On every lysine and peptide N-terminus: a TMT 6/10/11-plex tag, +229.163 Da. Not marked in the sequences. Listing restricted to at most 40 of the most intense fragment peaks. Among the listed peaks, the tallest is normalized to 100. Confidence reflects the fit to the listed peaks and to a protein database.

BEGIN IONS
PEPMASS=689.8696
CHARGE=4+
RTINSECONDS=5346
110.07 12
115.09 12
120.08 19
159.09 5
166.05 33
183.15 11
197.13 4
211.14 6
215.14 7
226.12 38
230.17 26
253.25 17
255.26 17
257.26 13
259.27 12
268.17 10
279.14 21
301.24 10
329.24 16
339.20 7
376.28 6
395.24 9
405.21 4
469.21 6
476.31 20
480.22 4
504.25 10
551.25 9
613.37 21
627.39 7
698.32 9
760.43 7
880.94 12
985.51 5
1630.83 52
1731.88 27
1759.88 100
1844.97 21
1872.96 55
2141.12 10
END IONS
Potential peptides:
1. VFHFWQIDRGDELPLGIPQLM[+15.9949] (prob. 0.99)
Formula: C126[13C]4H195N30[15N]O33S; Calculated mass: 2755.4359 Da; Error: +4.9 ppm; Backbone bonds with an ion: 11 of 20; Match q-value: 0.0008; Source protein: Oil body-associated protein 1A (KIW84_052913, A0A9D4WRN6); Position in protein: 143-163; Taxon: Pisum sativum; Peptide ends: one end was not made by the enzyme
Assigned peaks: immonium H 110.07 | immonium F 120.08 | immonium W 159.09 | y1 166.05 | internal LP-CO 183.15 | internal LP 211.14 | y2-CH4SO 215.14 | internal PQ 226.12 | intact tag 230.17 | internal PLG 268.17 | y2 279.14 | a1 301.24 | b1 329.24 | internal IPQ 339.20 | b2 476.31 | y4 504.25 | b3 613.37 | b4 760.43 | b14 2+ 985.51 | b11 1630.83 | a12 1731.88 | b12 1759.88 | a13 1844.97 | b13 1872.96

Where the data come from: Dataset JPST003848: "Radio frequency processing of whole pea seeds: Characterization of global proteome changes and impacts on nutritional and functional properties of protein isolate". Taxon: Lathyrus oleraceus subsp. oleraceus. Experimental condition: material: seed protein isolate. Protein digestion was performed with trypsin. Tandem mass spectra were obtained on Q Exactive.